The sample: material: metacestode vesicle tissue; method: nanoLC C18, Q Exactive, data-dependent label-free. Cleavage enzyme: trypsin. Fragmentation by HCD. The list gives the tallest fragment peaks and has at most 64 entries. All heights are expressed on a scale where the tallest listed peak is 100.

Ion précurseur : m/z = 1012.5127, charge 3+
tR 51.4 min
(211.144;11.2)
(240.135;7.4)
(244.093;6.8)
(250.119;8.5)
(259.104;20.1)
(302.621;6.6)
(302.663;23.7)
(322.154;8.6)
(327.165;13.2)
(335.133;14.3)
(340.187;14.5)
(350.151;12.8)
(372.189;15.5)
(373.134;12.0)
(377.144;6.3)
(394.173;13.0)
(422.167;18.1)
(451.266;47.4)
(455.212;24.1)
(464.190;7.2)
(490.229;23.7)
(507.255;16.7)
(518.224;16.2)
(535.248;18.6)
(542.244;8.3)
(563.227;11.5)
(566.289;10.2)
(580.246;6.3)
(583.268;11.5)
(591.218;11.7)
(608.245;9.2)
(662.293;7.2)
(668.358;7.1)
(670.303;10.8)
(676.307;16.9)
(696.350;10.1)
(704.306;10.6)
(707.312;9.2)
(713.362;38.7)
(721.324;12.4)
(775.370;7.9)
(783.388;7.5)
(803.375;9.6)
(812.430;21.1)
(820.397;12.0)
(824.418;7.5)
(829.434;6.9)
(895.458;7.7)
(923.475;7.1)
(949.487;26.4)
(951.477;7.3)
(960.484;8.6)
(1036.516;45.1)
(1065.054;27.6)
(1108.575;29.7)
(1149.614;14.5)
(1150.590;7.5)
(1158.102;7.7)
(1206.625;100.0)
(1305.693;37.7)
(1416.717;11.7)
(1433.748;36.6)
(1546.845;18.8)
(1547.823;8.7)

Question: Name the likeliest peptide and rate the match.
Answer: LSGNYWVSPIEDQLQVGLSHVFDYIR
Conf.: confident

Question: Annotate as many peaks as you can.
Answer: 451.266: y3, 566.289: y4, 713.362: y5, 812.430: y6, 949.487: y7, 1036.516: y8, 1149.614: y9, 1206.625: y10, 1305.693: y11, 1433.748: y12, 1546.845: y13, 895.458: y15^2, 1065.054: y18^2, 1108.575: y19^2, 1158.102: y20^2, 372.189: b4, 535.248: b5, 721.324: b6, 820.397: b7, 1416.717: y12-NH3, 829.434: y14-NH3^2, 951.477: y16-NH3^2, 240.135: b3-H2O, 518.224: b5-NH3, 704.306: b6-NH3, 803.375: b7-NH3, 507.255: a5, 211.144: internal PI, 244.093: internal DQ, 259.104: internal SGN, 322.154: internal YW-CO, 335.133: internal GNY, 340.187: internal PIE, 350.151: internal YW, 373.134: internal EDQ, 422.167: internal SGNY, 455.212: internal PIED, 464.190: internal NYW, 583.268: internal PIEDQ

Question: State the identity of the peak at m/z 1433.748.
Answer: Peak m/z 1433.748 -> y12: the last 12 residues (QVGLSHVFDYIR), charge 1+.

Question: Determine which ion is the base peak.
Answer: m/z 1206.625 = y10; the last 10 residues (GLSHVFDYIR), charge 1+.

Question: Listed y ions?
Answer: y3, y4, y5, y6, y7, y8, y9, y10, y11, y12, y13, y15, y18, y19 and y20.

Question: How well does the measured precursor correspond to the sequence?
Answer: Calculation gives m/z 1012.5136, hence an error of -0.9 ppm.